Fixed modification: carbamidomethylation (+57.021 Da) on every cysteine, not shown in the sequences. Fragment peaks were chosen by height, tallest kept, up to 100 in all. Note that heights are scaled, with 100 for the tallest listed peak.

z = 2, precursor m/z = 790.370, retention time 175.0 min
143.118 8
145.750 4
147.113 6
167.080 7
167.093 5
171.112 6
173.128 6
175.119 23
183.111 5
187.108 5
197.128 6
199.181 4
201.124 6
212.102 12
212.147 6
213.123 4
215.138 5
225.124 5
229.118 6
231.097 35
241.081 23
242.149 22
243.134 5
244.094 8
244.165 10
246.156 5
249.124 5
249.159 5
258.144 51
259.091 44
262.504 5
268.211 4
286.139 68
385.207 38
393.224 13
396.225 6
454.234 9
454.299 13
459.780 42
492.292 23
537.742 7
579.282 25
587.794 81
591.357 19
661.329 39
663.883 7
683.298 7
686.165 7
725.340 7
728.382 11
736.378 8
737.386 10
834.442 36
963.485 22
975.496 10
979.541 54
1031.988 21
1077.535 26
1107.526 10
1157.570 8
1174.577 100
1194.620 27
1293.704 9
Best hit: EEFPNENQ[Deamidated]VVFAR, 0.60; alternatively EEFPNEN[Deamidated]QVVFAR, 0.40
Same sequence; the site is what is uncertain.
Organism: Homo sapiens
Interpreted peaks (best match): 1174.58 -> y10, 587.79 -> y10++, 259.09 -> b2, 661.33 -> y11++, 834.44 -> y7, 231.10 -> a2, 1077.54 -> y9, 579.28 -> y10-NH3++, 241.08 -> b2-H2O, 492.29 -> y4, 175.12 -> y1, 963.49 -> y8, 591.36 -> y5, 393.22 -> y3, 212.10 -> int PN, 1157.57 -> y10-NH3, 244.09 -> int NE, 683.30 -> int PNENQ[Deamidated]V, 229.12 -> int Q[Deamidated]V, 201.12 -> int Q[Deamidated]V-CO, 246.16 -> y2

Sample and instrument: Taxon: Homo sapiens. Sample conditions: strain: U2OS; material: whole cell lysate; method: SILAC (light vs heavy arginine), Q Exactive Top10 DDA. Cleavage enzyme: trypsin. The spectra were recorded with HCD fragmentation.